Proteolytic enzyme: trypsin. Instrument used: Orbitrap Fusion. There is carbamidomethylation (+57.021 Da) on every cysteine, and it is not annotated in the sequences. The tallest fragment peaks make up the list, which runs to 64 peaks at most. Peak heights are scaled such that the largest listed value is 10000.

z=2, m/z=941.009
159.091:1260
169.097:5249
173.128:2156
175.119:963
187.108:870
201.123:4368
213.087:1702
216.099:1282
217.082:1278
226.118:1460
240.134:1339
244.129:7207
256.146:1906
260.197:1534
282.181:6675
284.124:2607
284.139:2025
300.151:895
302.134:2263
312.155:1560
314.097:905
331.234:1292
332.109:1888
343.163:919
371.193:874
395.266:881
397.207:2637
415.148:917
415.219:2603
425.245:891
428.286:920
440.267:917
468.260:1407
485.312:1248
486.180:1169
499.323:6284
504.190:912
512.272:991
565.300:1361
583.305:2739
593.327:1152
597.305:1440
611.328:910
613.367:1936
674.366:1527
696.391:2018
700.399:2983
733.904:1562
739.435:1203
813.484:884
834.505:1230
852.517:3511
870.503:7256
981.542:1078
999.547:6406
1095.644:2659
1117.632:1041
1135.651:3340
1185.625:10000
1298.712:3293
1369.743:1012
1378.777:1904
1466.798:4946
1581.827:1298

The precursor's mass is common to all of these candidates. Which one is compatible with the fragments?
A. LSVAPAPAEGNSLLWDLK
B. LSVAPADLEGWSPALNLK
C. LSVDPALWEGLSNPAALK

Result: C, LSVDPALWEGLSNPAALK.

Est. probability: 0.99
Peak labels: 159.091 -> imm. W | 169.097 -> int PA | 173.128 -> a2 | 187.108 -> int SV | 201.123 -> b2 | 213.087 -> int DP | 240.134 -> int PAA | 260.197 -> y2 | 282.181 -> b3-H2O | 284.124 -> int DPA | 302.134 -> int SVD | 312.155 -> int VDP | 331.234 -> y3 | 397.207 -> b4-H2O | 415.219 -> b4 | 468.260 -> int PALW | 499.323 -> y5 | 512.272 -> b5 | 565.300 -> b6-H2O | 583.305 -> b6 | 597.305 -> int PALWE | 613.367 -> y6 | 696.391 -> b7 | 700.399 -> y7 | 733.904 -> y14(2+) | 813.484 -> y8 | 870.503 -> y9 | 981.542 -> y10-H2O | 999.547 -> y10 | 1185.625 -> y11 | 1298.712 -> y12 | 1369.743 -> y13 | 1466.798 -> y14 | 1581.827 -> y15
Probably mixed in: TDDTAPWPDVLSVKLPQ/2 at m/z 941.48, with 217.082 -> b2 | 244.129 -> y2 | 332.109 -> b3 | 504.190 -> b5 | 1095.644 -> y10 | 1378.777 -> y12